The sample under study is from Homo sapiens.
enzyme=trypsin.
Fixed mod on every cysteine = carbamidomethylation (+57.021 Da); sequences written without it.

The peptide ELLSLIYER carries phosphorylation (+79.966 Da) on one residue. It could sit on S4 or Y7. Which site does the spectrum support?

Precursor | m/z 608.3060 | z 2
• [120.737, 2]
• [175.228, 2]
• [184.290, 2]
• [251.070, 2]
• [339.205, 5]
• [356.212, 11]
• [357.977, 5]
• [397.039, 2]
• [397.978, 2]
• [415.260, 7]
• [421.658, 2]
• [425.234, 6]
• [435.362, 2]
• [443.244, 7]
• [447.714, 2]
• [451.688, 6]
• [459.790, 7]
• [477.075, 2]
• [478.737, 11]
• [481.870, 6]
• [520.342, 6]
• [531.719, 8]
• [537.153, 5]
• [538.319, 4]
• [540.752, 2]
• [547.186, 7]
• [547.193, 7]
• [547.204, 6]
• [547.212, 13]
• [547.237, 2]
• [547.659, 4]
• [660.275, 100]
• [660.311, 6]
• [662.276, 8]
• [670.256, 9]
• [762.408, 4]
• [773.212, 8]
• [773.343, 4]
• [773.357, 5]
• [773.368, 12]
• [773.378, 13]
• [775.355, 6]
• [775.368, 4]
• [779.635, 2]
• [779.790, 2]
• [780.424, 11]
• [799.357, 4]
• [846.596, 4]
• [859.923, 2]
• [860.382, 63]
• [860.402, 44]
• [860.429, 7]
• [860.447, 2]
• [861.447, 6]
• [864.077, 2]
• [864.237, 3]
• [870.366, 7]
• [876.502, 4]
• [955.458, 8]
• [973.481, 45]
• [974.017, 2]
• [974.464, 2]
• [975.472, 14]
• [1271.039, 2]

The site is Y7, that is, ELLSLIY[Phospho]ER. Y7 fits b4 at 443.244, y3 at 547.193 and y4 at 660.275; the alternative, S4, fails to.

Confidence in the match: 99%
Identified fragments: 547.19 [y3 +Y[Phospho]ER]; 660.28 [y4 +I]; 773.36 [y5 +L]; 860.38 [y6 +S]; 973.48 [y7 +L]; 356.21 [b3 +ELL]; 443.24 [b4 +S]; 955.46 [y7-H2O]; 478.74 [y7-NH3++]; 425.23 [b4-H2O]; 538.32 [b5-H2O]